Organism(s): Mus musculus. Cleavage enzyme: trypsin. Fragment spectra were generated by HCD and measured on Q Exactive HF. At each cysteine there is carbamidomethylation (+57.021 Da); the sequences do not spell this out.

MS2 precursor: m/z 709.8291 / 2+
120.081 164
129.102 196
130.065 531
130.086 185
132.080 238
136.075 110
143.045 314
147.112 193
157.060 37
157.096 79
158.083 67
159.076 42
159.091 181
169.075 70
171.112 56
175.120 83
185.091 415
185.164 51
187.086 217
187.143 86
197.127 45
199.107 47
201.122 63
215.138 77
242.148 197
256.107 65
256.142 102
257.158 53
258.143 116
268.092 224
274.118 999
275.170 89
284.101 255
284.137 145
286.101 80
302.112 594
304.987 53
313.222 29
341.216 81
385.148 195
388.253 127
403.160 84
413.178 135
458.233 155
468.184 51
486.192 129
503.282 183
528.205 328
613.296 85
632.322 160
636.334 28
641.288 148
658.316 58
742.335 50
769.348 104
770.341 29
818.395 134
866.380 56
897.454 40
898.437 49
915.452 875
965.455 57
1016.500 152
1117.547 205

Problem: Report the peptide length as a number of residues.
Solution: 11 amino acid residues.

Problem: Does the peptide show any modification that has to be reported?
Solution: No, none to report.

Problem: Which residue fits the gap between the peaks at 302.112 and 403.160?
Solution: That is a gap of 101.048, so it matches threonine (T) (residue mass 101.048).

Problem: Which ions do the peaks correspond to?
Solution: y1-H2O at 129.102; y1-NH3 at 130.086; y1 at 147.112; imm W at 159.091; internal TP-CO at 171.112; internal TP at 199.107; internal LQ at 242.148; internal PW-CO at 256.142; y2-H2O at 257.158; y2-NH3 at 258.143; a2 at 274.118; y2 at 275.170; b2-H2O at 284.101; internal PW at 284.137; b2 at 302.112; b3-H2O at 385.148; y3 at 388.253; b3 at 403.160; internal PWE at 413.178; y7^2+ at 458.233; b4-H2O at 486.192; y4 at 503.282; internal PWED at 528.205; y5 at 632.322; internal PWEDL at 641.288; internal PWEDLQ at 769.348; y6 at 818.395; y7 at 915.452; y8 at 1016.500; y9 at 1117.547

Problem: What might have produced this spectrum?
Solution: DWTTPWEDLQK, probability 99%

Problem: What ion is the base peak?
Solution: The ion at m/z 274.118 is a2, corresponding to the first 2 residues (DW), charge 1+, minus CO.

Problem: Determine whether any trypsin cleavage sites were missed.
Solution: Zero missed sites.